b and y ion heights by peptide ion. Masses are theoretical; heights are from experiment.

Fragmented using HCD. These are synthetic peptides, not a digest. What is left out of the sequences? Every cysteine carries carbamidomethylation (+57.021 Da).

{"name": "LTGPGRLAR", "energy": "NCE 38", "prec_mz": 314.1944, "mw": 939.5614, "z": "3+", "ms2": [[175.119, 999, "y1"], [215.139, 52, "b2"], [246.156, 177, "y2"], [258.174, 31, "y4^2+"], [286.685, 83, "y5^2+"], [291.672, 21, "b6^2+"], [335.211, 239, "y6^2+"], [359.240, 385, "y3"], [363.722, 448, "y7^2+"], [414.246, 333, "y8^2+"], [572.363, 21, "y5"], [582.336, 31, "b6"]]}

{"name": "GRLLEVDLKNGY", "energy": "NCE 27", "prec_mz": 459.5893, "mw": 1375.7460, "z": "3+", "ms2": [[182.081, 190, "y1"], [214.130, 30, "b2"], [239.103, 90, "y2"], [285.174, 40, "b5^2+"], [297.666, 30, "y5^2+"], [327.214, 90, "b3"], [334.708, 20, "b6^2+"], [353.146, 40, "y3"], [355.179, 20, "y6^2+"], [392.222, 20, "b7^2+"], [404.714, 20, "y7^2+"], [440.298, 270, "b4"], [481.241, 260, "y4"], [569.341, 999, "b5"], [569.833, 20, "b10^2+"], [594.325, 250, "y5"], [598.343, 60, "b11^2+"], [668.409, 130, "b6"], [709.352, 430, "y6"], [783.436, 160, "b7"], [808.420, 80, "y7"], [896.520, 30, "b8"]]}

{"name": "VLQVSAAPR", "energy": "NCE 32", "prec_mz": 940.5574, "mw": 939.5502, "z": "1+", "ms2": [[175.119, 210, "y1"], [213.160, 150, "b2"], [272.172, 549, "y2"], [341.218, 999, "b3"], [343.209, 160, "y3"], [414.246, 110, "y4"], [440.287, 310, "b4"], [527.319, 140, "b5"], [598.356, 210, "b6"], [669.393, 300, "b7"]]}

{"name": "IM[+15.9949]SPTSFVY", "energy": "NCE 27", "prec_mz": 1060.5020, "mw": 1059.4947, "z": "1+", "ms2": [[261.127, 260, "b2"], [281.150, 50, "y2"], [348.159, 370, "b3"], [428.218, 10, "y3"], [445.212, 60, "b4"], [515.250, 30, "y4"], [546.259, 230, "b5"], [616.298, 10, "y5"], [633.291, 220, "b6"], [713.350, 999, "y6"], [780.360, 679, "b7"], [800.383, 589, "y7"], [879.428, 799, "b8"], [947.418, 50, "y8"]]}

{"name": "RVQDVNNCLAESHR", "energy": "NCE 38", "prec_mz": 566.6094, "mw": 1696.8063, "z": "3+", "ms2": [[156.593, 20, "y2^2+"], [175.119, 280, "y1"], [200.109, 20, "y3^2+"], [250.135, 20, "b4^2+"], [256.177, 80, "b2"], [299.669, 30, "b5^2+"], [300.148, 30, "y5^2+"], [312.178, 70, "y2"], [356.690, 20, "y6^2+"], [384.235, 170, "b3"], [399.210, 330, "y3"], [413.712, 120, "b7^2+"], [493.727, 110, "y8^2+"], [499.262, 739, "b4"], [528.253, 370, "y4"], [598.331, 350, "b5"], [599.290, 999, "y5"], [600.283, 230, "y10^2+"], [712.374, 699, "y6"], [826.417, 250, "b7"], [872.404, 100, "y7"], [986.447, 130, "y8"], [1100.490, 20, "y9"]]}

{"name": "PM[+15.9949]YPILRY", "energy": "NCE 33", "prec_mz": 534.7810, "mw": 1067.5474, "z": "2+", "ms2": [[182.081, 150, "y1"], [245.095, 649, "b2"], [331.205, 40, "y5^2+"], [338.182, 50, "y2"], [408.159, 130, "b3"], [412.737, 20, "y6^2+"], [444.244, 20, "b7^2+"], [451.266, 40, "y3"], [564.350, 60, "y4"], [661.403, 999, "y5"], [824.466, 899, "y6"], [971.502, 200, "y7"]]}

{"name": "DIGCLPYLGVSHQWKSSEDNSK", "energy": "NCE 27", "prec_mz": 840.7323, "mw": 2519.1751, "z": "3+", "ms2": [[147.113, 30, "y1"], [229.118, 100, "b2"], [286.140, 40, "b3"], [348.188, 50, "y3"], [446.170, 140, "b4"], [463.215, 30, "y4"], [559.254, 50, "b5"], [673.310, 10, "y11^2+"], [679.289, 20, "y6"], [716.826, 40, "y12^2+"], [766.321, 60, "y7"], [794.871, 130, "y14^2+"], [851.413, 90, "y15^2+"], [894.416, 30, "y8"], [932.945, 60, "y16^2+"], [964.970, 10, "b17^2+"], [981.471, 999, "y17^2+"], [1029.491, 20, "b18^2+"], [1038.013, 150, "y18^2+"], [1080.496, 40, "y9"], [1118.029, 70, "y19^2+"], [1146.539, 240, "y20^2+"], [1208.554, 20, "y10"], [1345.613, 20, "y11"], [1432.645, 40, "y12"], [1588.735, 20, "y14"]]}

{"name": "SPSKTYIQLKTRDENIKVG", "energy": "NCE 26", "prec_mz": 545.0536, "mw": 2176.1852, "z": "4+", "ms2": [[506.947, 500, "b13^3+"], [636.867, 500, "y11^2+"], [665.041, 999, "y17^3+"], [668.369, 999, "b17^3+"]]}

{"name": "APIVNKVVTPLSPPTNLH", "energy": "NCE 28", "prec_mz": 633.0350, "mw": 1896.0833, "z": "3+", "ms2": [[156.077, 180, "y1"], [169.097, 180, "b2"], [269.161, 20, "y2"], [282.181, 120, "b3"], [291.156, 50, "y5^2+"], [339.682, 709, "y6^2+"], [381.250, 80, "b4"], [383.204, 130, "y3"], [411.266, 30, "b8^2+"], [461.790, 70, "b9^2+"], [484.251, 30, "y4"], [488.267, 300, "y9^2+"], [495.293, 100, "b5"], [510.316, 130, "b10^2+"], [538.790, 70, "y10^2+"], [566.858, 60, "b11^2+"], [581.304, 330, "y5"], [610.374, 40, "b12^2+"], [623.388, 70, "b6"], [678.357, 999, "y6"], [722.456, 100, "b7"], [758.928, 30, "y14^2+"], [765.389, 539, "y7"], [808.462, 40, "y15^2+"], [821.524, 120, "b8"], [865.004, 40, "y16^2+"], [878.473, 70, "y8"], [922.572, 220, "b9"], [975.526, 210, "y9"], [1076.573, 40, "y10"], [1132.709, 40, "b11"], [1175.642, 30, "y11"], [1219.741, 40, "b12"]]}